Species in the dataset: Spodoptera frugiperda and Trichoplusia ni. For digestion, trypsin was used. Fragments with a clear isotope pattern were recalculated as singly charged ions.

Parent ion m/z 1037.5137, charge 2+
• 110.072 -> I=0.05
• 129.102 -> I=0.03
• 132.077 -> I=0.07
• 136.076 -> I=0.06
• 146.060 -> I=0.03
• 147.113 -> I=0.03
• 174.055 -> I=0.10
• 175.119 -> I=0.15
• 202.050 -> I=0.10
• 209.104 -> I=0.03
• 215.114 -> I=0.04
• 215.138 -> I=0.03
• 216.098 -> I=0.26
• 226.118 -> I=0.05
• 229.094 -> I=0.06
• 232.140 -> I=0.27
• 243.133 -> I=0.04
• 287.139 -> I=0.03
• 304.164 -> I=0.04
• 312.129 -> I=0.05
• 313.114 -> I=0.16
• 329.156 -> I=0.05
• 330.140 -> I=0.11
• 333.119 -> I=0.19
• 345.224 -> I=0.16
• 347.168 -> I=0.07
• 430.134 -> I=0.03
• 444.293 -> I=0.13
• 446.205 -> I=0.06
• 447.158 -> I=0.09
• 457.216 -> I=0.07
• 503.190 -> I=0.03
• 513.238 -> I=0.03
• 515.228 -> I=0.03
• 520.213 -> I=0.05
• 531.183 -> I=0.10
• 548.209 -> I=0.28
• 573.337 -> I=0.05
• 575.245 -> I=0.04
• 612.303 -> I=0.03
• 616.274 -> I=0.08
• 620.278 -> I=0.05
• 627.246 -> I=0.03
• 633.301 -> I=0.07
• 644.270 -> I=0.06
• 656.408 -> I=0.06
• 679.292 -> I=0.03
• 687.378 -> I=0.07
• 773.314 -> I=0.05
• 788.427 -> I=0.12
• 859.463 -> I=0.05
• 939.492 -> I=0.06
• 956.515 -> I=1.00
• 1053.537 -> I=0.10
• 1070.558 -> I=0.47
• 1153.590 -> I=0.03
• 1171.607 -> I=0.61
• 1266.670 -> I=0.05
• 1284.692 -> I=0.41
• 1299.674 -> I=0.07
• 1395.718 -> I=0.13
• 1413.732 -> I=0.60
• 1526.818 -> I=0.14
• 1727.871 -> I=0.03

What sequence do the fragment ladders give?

Precursor m/z = 1037.5137, charge = 2+, neutral mass = 2073.013 Da.

y ladder from the C-terminus, baseline water + proton = 19.018:
y1 175.119: +156.101 = R
y2 232.140: +57.021 = G
y3 345.224: +113.084 = L/I
y4 444.293: +99.069 = V
y5 573.337: +129.044 = E
y6 687.378: +114.041 = N
y7 788.427: +101.049 = T
y8 859.463: +71.036 = A
y9 956.515: +97.052 = P
y10 1070.558: +114.043 = N
y11 1171.607: +101.049 = T
y12 1284.692: +113.085 = L/I
y13 1413.732: +129.040 = E
y14 1526.818: +113.086 = L/I
Last y ion to MH+: 547.20 = a stretch of undetermined residues

For the b series, read from the N-terminus and start from a proton (1.007):
b2 216.098: +215.091 = tentatively N + T, or Q + S, order unknown
b3 330.140: +114.042 = N
b(n) 548.209: +218.069 = tentatively A + M(+15.99), or M + S, order unknown

Together the steps give <215.091>N<218.069>LELTNPATNEVLGR, with each open stretch written as its mass. Any L could be I.

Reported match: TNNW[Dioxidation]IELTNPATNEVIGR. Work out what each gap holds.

215.091 = TN (calculated 215.091)
218.069 = W[Dioxidation] (calculated 218.069)
Whole peptide: calculated 2073.013 Da, measured 2073.013.

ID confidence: 90%
What each peak is: y(1) at 175.12, y(2)-NH3 at 215.11, int LT at 215.14, b(2) at 216.10, int NN at 229.09, y(2) at 232.14, int IE at 243.13, b(3)-H2O at 312.13, b(3)-NH3 at 313.11, b(3) at 330.14, int NW[Dioxidation] at 333.12, y(3) at 345.22, y(4) at 444.29, int NW[Dioxidation]I at 446.21, a(4) at 520.21, b(4)-NH3 at 531.18, b(4) at 548.21, y(5) at 573.34, int NW[Dioxidation]IE at 575.25, int PATNEV at 612.30, b(5)-NH3 at 644.27, y(6) at 687.38, b(6)-NH3 at 773.31, y(7) at 788.43, y(8) at 859.46, y(9)-NH3 at 939.49, y(9) at 956.52, y(10)-NH3 at 1053.54, y(10) at 1070.56, y(11)-H2O at 1153.59, y(11) at 1171.61, y(12)-H2O at 1266.67, y(12) at 1284.69, y(13)-H2O at 1395.72, y(13) at 1413.73, y(14) at 1526.82, y(15)-NH3 at 1727.87